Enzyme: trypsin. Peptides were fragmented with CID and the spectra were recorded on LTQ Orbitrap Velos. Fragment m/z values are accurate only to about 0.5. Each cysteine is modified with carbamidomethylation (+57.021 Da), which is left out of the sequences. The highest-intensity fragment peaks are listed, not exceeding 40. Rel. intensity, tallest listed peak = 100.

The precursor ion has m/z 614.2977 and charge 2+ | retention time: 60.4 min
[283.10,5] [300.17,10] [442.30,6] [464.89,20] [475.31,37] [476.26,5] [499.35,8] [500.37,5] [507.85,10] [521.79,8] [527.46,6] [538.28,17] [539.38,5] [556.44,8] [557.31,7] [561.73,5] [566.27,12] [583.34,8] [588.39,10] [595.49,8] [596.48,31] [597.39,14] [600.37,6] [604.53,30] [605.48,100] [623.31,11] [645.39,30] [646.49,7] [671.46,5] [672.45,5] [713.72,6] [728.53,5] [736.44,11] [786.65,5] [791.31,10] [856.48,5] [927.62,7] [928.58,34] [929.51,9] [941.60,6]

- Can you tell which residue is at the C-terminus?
  R, arginine.

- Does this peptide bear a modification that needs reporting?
  Negative.

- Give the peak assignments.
  y4+ at 475.31; y5+ +L at 588.39; y6+ +G at 645.39; y8+ +PW at 928.58; y8++ at 464.89; y9++ +N at 521.79; b3+ +QGN at 300.17; b5+ +PW at 583.34; b3-NH3+ at 283.10; b5-NH3+ at 566.27; b6-NH3+ at 623.31; b7-NH3+ at 736.44; precursor-H2O++ at 605.48; y4+ isotope at 476.26; y6+ isotope at 646.49; y8+ isotope at 929.51

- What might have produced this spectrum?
  QGNPWGLGQDR (confidence 0.99)

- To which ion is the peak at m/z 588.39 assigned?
  Ion y5+ is the peak at m/z 588.39: the last 5 residues (LGQDR), charge 1+.